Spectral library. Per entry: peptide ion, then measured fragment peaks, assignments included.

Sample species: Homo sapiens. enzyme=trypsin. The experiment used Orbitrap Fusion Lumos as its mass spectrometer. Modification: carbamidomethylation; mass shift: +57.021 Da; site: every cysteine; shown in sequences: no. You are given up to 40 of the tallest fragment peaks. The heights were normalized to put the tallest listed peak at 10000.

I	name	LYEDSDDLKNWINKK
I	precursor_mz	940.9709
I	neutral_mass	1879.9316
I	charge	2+
m/z & rel_int & Ion \\
178.196 & 1884 &  \\
226.118 & 1499 &  \\
243.145 & 2277 & int KN \\
249.159 & 10000 & a2 \\
275.208 & 2298 & y2 \\
277.154 & 4854 & b2 \\
293.113 & 1303 & int YE \\
372.224 & 998 & y3-NH3 \\
389.251 & 4412 & y3 \\
406.196 & 1051 & b3 \\
408.140 & 995 & int YED \\
502.336 & 1803 & y4 \\
521.224 & 956 & b4 \\
542.311 & 912 & int LKNW \\
680.864 & 1086 & y11++ \\
681.366 & 1357 & y11++ M+1 \\
688.416 & 1755 & y5 \\
738.376 & 1457 & y12++ \\
793.896 & 1068 & y13-H2O++ \\
794.394 & 1242 & y13-NH3++ \\
802.459 & 3298 & y6 \\
802.902 & 1905 & y13++ \\
803.427 & 2134 &  \\
838.309 & 1654 & b7 \\
884.433 & 1428 & y14++ \\
884.934 & 2454 & y14++ M+1 \\
930.554 & 2349 & y7 \\
932.469 & 1912 & parent-NH3++ \\
1043.639 & 2162 & y8 \\
1158.664 & 2078 & y9 \\
1193.535 & 1088 & b10 \\
1273.685 & 1065 & y10 \\
1360.728 & 1833 & y11 \\
1379.620 & 1517 & b11 \\
1458.708 & 1080 &  \\
1475.753 & 2281 & y12 \\
1493.698 & 1018 &  \\
1587.786 & 1439 &  \\
1588.767 & 919 &  \\
1604.789 & 2238 & y13 \\
How sure: 99%